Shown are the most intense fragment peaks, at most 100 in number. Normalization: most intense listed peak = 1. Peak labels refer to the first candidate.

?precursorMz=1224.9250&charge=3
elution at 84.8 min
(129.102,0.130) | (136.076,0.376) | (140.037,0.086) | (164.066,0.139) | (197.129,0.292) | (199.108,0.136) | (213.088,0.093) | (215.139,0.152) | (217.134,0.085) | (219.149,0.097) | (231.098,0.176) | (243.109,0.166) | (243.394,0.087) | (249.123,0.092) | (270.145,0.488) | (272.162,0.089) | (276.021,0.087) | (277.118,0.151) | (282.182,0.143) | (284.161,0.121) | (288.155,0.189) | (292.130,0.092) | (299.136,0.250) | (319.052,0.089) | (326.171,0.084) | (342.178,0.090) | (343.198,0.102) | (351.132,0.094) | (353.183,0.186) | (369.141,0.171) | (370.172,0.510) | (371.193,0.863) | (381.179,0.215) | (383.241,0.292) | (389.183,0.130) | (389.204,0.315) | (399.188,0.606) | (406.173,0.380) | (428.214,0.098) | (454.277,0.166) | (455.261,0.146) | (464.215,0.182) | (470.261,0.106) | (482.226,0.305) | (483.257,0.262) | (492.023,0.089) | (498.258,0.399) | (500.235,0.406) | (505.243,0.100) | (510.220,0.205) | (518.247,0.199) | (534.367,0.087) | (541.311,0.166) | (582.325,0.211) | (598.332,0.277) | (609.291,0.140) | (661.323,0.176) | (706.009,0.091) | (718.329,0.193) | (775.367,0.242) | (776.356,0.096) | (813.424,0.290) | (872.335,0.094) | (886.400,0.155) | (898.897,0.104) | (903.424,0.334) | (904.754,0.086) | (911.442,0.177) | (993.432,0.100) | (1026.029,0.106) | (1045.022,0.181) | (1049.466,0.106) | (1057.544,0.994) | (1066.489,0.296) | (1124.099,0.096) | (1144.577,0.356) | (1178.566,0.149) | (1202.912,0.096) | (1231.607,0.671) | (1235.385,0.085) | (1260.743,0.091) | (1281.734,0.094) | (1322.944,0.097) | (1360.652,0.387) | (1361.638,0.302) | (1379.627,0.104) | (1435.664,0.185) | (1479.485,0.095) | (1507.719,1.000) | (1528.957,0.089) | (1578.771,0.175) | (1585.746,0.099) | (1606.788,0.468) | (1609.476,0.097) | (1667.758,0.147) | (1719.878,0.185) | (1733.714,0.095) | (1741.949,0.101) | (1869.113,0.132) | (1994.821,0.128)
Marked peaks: 383.241 y(3), 454.277 y(4), 541.311 y(5), 598.332 y(6), 813.424 y(8), 1057.544 y(10), 1144.577 y(11), 1231.607 y(12), 1360.652 y(13), 1507.719 y(14), 1606.788 y(15), 1719.878 y(16), 1045.022 y(20)^2+, 288.155 b(3), 389.204 b(4), 518.247 b(5), 1178.566 b(11), 129.102 y(1)-18, 270.145 b(3)-18, 371.193 b(4)-18, 500.235 b(5)-18, 197.129 internal-LT-18, 199.108 internal-PT, 213.088 internal-TE-18, 215.139 internal-LT, 231.098 internal-TE, 243.109 internal-NQ, 249.123 internal-FE-28, 277.118 internal-FE, 292.130 internal-QY, 299.136 internal-PSN, 370.172 internal-PSNA, 389.183 internal-QYP, 399.188 internal-EPTA, 406.173 internal-YNQ, 483.257 internal-PSNAL, 498.258 internal-PTAEV, 505.243 internal-VYNQ, 582.325 internal-PSNALV, 661.323 internal-PTAEVY, 136.076 imm(Y)
Candidate peptides:
1. SSLTEPTAEVYNQYPSNALVFESSPFNTGSAHVK selected as M+1, probability 90%
Modified residues: none
Chemical formula: C163H243N41O56
Cleavages seen: 17 of 33
Organism: Homo sapiens

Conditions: Source species: Homo sapiens. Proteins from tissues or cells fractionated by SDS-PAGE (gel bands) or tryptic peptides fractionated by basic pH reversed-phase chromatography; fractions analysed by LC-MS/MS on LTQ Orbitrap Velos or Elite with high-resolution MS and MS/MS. Conditions of this sample: clinical group: histologically normal; time: fetal; material: liver; extract: basic reversed-phase peptide fractionation; method: basic reversed-phase fractionation, LTQ Orbitrap Elite; fraction: 19. The enzyme used for digestion was trypsin. These are HCD spectra.